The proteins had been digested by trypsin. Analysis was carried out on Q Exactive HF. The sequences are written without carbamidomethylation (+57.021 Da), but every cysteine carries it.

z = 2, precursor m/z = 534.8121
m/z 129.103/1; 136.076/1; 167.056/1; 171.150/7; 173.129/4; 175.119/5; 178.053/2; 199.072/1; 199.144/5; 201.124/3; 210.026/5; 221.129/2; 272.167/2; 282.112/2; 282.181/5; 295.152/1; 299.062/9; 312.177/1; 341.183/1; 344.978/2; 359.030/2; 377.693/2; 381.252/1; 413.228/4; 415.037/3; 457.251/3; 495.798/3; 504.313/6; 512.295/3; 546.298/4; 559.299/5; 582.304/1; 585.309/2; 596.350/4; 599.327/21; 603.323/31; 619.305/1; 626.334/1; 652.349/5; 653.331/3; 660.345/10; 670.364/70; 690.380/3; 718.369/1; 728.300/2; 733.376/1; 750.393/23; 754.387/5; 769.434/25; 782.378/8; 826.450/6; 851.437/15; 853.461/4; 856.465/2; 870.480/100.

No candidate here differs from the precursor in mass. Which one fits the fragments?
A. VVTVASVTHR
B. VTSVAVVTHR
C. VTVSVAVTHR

VVTVASVTHR (A).

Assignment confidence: 99%
Fragment assignments:
171.150  a2
173.129  int. VT-28
175.119  y1
199.144  b2
201.124  int. VT
282.181  b3-18
295.152  y2-17
312.177  y2
381.252  b4-18
413.228  y3
512.295  y4
582.304  y5-17
599.327  y5
652.349  y6-18
670.364  y6
769.434  y7
853.461  y8-17
870.480  y8
Probable co-eluting peptide: DTTFGGQVSR, 2+, precursor 534.26. Ions: y5 546.298, y6 603.323, y7 750.393, y8 851.437